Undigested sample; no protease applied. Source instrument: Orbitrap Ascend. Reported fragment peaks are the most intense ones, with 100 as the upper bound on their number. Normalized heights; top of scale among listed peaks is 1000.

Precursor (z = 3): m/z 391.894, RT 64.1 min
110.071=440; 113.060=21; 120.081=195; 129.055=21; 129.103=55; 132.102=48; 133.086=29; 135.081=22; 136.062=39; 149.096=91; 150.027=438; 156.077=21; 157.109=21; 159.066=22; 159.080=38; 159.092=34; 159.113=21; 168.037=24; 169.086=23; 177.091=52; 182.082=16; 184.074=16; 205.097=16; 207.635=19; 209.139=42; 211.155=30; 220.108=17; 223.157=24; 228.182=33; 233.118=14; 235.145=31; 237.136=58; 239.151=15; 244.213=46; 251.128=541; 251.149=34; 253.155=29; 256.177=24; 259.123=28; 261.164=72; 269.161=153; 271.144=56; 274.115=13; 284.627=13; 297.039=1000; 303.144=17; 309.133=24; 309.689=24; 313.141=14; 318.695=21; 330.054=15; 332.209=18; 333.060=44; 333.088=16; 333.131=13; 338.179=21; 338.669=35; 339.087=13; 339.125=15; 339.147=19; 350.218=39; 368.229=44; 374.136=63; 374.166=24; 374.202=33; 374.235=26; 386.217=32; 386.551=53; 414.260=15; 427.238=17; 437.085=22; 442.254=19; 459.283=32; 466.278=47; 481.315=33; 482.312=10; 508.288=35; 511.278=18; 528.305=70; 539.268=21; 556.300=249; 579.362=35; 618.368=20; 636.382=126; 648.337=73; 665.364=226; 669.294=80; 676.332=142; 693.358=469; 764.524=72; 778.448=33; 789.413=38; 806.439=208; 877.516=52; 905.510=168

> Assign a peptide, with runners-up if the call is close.
RVWNHIVHL 99%

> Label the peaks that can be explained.
y1 (132.102), y2 (269.161), y3 (368.229), y4 (481.315), y5 (618.368), y5²⁺ (309.689), b2 (256.177), b3 (442.254), b4 (556.300), b5 (693.358), b6 (806.439), b7 (905.510), y2-H2O (251.149), y3-H2O (350.218), b2-NH3 (239.151), b2-NH3²⁺ (120.081), b4-NH3 (539.268), b5-NH3 (676.332), b5-H2O²⁺ (338.179), b5-NH3²⁺ (338.669), b6-NH3 (789.413), a2 (228.182), a3 (414.260), a4 (528.305), a5 (665.364), a6 (778.448), a7 (877.516), precursor-NH3³⁺ (386.217), immonium H (110.071), immonium W (159.092)